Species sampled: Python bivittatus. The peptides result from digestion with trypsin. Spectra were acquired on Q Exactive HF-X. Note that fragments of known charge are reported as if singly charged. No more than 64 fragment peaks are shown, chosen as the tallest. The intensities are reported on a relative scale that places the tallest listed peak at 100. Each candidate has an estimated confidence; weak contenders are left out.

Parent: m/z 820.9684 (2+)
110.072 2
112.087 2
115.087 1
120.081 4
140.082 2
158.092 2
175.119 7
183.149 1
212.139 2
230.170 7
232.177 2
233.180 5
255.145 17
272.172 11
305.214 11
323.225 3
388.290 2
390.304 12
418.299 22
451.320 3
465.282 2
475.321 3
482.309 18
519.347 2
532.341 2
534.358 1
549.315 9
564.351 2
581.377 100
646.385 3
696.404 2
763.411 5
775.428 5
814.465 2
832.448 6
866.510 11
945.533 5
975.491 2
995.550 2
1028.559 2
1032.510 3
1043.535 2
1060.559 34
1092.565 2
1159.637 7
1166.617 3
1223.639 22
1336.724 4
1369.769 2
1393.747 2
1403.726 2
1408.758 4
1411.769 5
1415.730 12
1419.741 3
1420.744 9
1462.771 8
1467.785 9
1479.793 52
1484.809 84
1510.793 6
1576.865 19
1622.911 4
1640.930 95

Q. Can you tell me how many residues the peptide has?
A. 13 amino acid residues.

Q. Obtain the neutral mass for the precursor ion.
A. 1639.922 Da, calculated as (m/z − 1.00728) × 2.

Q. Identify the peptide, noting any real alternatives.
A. (+304.21)-IGGNEGLDVPIPR
ID confidence: very high

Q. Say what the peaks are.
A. 175.119 (y1 +R), 272.172 (y2 +P), 482.309 (y4 +PI), 581.377 (y5 +V), 696.404 (y6 +D), 866.510 (y8 +GL), 995.550 (y9 +E), 1166.617 (y11 +GN), 1223.639 (y12 +G), 418.299 (b1 +(+304.21)-I), 475.321 (b2 +G), 532.341 (b3 +G), 646.385 (b4 +N), 775.428 (b5 +E), 832.448 (b6 +G), 945.533 (b7 +L), 1060.559 (b8 +D), 1159.637 (b9 +V), 1369.769 (b11 +PI), 158.092 (y1-NH3), 255.145 (y2-NH3), 465.282 (y4-NH3), 564.351 (y5-NH3), 1092.565 (y10-NH3), 1043.535 (b8-NH3), 390.304 (a1), 1640.930 (precursor), 112.087 (R-NH3 immonium), 305.214 (tag ion)

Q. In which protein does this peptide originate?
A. Far upstream element-binding protein 1 (FUBP1, A0A9F2KUH6), residues 291 to 303.

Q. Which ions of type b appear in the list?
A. b1, b2, b3, b4, b5, b6, b7, b8, b9 and b11.

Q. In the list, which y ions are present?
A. y1, y2, y4, y5, y6, y8, y9, y11 and y12.

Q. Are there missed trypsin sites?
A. Missed sites: 0.